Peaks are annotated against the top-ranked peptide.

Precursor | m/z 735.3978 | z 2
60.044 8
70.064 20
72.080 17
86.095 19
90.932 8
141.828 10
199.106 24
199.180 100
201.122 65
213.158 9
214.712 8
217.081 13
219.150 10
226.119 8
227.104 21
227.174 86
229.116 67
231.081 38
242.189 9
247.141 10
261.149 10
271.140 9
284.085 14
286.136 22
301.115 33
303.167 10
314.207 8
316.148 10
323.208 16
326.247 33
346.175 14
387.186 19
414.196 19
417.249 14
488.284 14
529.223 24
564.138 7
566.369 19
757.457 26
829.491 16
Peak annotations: 417.249 y3 +IQ[Deamidated]R, 488.284 y4 +A, 757.457 y7 +GVI, 229.116 b2 +DL, 286.136 b3 +G, 414.196 b4 +Q, 529.223 b5 +D, 201.122 a2, 301.115 internal GQD, 72.080 imm. V, 86.095 imm. L/I
Leading candidate: DLGQDLAGVIAIQ[Deamidated]R
Certainty: good, 95%
Modified residues: deamidation on Q13
Chemical formula: C63H108N18O22
Precursor mass error: -5.1 ppm
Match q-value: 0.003
Protein: Spectrin beta chain (SPTB, A0ABI8ABE0)
Measured neutral mass: 1468.781 Da
Order not fixed by the main ion series: D1-L2, L6-A7, G8-I10, I12-R14

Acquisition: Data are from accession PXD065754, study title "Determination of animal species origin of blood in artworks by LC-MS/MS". Digest: trypsin. Tandem mass spectra were obtained on timsTOF HT.